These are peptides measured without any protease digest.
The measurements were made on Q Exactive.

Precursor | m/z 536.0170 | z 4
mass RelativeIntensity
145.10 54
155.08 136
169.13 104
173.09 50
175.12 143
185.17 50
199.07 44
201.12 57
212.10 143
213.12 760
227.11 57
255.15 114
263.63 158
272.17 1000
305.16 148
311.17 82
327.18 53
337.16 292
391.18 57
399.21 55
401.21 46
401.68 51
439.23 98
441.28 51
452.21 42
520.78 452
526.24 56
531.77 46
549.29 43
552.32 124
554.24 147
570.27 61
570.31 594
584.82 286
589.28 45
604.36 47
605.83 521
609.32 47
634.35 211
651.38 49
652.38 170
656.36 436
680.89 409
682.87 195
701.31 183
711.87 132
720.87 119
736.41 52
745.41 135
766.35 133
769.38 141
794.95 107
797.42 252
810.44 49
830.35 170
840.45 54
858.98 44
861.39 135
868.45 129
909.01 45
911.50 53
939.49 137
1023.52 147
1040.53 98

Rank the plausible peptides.
SM(ox)RYFETAVSRPGLEEPR
How sure: 0.99
Competing matches: nothing close

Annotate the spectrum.
175.12 y1, 272.17 y2, 401.21 y3, 797.42 y7, 399.21 y7^2, 520.78 y9^2, 570.31 y10^2, 605.83 y11^2, 656.36 y12^2, 720.87 y13^2, 391.18 b3, 554.24 b4, 701.31 b5, 830.35 b6, 255.15 y2-NH3, 1023.52 y9-NH3, 711.87 y13-H2O^2, 327.18 b3-CH4SO, 766.35 b6-CH4SO, 526.24 a4, 145.10 int TA-CO, 155.08 int PG, 173.09 int TA

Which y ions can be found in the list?
y1, y2, y3, y7, y9, y10, y11, y12 and y13.

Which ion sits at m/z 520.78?
Identity of m/z 520.78: y9^2 - the last 9 residues (SRPGLEEPR), charge 2+.

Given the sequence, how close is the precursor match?
Referenced to the computed m/z of 536.0166, the error is +0.8 ppm.